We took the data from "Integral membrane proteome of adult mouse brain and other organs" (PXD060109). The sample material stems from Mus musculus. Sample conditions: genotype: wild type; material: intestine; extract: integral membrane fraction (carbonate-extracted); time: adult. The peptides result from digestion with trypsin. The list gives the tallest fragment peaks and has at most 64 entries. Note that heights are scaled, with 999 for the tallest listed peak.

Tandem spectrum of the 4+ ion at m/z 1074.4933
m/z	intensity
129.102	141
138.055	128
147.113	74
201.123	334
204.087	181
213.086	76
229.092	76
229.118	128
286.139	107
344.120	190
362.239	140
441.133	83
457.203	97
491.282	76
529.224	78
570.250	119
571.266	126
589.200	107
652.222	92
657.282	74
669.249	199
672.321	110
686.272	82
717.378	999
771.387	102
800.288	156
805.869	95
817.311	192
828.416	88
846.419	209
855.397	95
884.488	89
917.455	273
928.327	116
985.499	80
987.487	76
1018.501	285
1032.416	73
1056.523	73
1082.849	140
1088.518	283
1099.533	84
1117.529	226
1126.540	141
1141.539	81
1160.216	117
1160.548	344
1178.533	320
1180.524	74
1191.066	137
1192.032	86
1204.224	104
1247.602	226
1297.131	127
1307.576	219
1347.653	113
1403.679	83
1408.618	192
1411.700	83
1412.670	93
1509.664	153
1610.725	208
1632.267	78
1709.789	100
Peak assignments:
ion	m/z
y1-H2O	129.102
y1	147.113
a2	201.123
int PD	213.086
int GGN	229.092
b2	229.118
b3	286.139
int NDN	344.120
y3	362.239
b5	457.203
y4	491.282
int PDTQQ	570.250
b7-NH3	669.249
b7	686.272
y6	717.378
b8-NH3	800.288
y14^2	805.869
b8	817.311
y7-H2O	828.416
y7	846.419
y15^2	855.397
y8	917.455
y9	1018.501
y29^3	1088.518
y30^3	1117.529
y20^2	1126.540
y32^3	1160.216
y32^3 13C	1160.548
y10	1178.533
y22^2	1247.602
y23^2	1297.131
y11	1307.576
y24^2	1347.653
y12	1408.618
y13	1509.664
y14	1610.725
y29^2	1632.267
y15	1709.789
Putative peptide: DLGGNDNMGASPDTQQTVIEGKDEIVTTTEC[Carbamidomethyl]TAEPEESKK
Reliability: 0.99
Formula: C174H284N48O74S2 | Protein match: Polymeric immunoglobulin receptor (Pigr, O70570) | Residues: 698-737 | Species: Mus musculus